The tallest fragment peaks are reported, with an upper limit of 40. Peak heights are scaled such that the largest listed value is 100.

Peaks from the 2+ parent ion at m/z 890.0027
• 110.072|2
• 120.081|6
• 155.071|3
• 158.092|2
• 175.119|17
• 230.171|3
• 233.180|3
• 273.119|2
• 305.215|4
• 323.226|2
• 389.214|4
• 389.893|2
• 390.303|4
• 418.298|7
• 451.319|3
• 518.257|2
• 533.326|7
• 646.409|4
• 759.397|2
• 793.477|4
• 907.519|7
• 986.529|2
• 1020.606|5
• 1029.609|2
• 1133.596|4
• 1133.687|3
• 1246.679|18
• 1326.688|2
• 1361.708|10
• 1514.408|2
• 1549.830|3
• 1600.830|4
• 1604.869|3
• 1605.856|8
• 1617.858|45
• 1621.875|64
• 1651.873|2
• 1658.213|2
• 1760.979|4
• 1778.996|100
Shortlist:
1. (tmtpro)-IDLFNLLQEVDR - 0.99
Calculated monoisotopic mass: 1777.9899 Da
Precursor mass error: +0.5 ppm
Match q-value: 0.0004
From protein: Regulator of microtubule dynamics protein 2 (RMDN2, A0A9F5N0B9)
Residues: 185-196
Observed mass: 1777.991 Da
Order not shown by the fragments: V10-D11
Explained peaks:
120.081 Imm-F
158.092 y1-NH3
175.119 y1
273.119 y2-NH3
305.215 cleaved tag
389.214 y3
390.303 a1
418.298 b1
518.257 y4
533.326 b2
646.409 b3
759.397 y6
793.477 b4
907.519 b5
986.529 y8
1020.606 b6
1133.596 y9
1133.687 b7
1246.679 y10
1361.708 y11
1778.996 p

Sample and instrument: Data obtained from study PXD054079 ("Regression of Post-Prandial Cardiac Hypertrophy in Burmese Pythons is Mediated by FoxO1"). The sample material stems from Python bivittatus. The sample: material: heart ventricle tissue; mixed: pooled feeding timepoints (TMT multiplex). The digest was prepared with trypsin. Note that the instrument was Q Exactive HF-X. The peak lists were processed by MaxQuant, which moves fragments of known charge to their 1+ m/z.